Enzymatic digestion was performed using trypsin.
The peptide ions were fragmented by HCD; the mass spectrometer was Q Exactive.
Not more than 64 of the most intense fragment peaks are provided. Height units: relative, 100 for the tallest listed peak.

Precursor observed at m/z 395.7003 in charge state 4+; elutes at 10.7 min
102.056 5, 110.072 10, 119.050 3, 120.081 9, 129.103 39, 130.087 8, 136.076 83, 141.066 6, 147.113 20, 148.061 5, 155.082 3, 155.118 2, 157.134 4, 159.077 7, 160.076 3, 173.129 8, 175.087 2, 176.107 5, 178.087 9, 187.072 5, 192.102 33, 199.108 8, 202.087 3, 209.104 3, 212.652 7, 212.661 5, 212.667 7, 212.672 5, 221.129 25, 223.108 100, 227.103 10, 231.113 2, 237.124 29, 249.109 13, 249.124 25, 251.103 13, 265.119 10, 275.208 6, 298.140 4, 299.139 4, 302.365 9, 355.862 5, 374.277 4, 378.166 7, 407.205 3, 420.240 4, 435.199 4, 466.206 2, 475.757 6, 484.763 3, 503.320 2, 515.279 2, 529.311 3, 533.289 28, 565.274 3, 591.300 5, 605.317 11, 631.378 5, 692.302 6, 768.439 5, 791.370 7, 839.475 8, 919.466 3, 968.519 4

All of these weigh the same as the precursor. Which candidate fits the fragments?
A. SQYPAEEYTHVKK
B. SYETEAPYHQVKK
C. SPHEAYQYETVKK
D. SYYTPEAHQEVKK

Candidate D.

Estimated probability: 99%
Fragment matches: y1 +K (147.113), y2 +K (275.208), y3 +V (374.277), y4 +E (503.320), y5 +Q (631.378), y6 +H (768.439), y7 +A (839.475), y7^2 (420.240), y8 +E (968.519), y8^2 (484.763), y9^2 +P (533.289), y9^3 (355.862), b2 +SY (251.103), y1-H2O (129.103), y1-NH3 (130.087), y8-H2O^2 (475.757), b8-H2O^2 (466.206), a2 (223.108), internal-TP (199.108), internal-AH (209.104), internal-PE (227.103), internal-YT-CO (237.124), internal-YT (265.119), internal-PEA (298.140), internal-PEAH (435.199), internal-PEAHQE (692.302), imm. E (102.056), imm. H (110.072), imm. Y (136.076)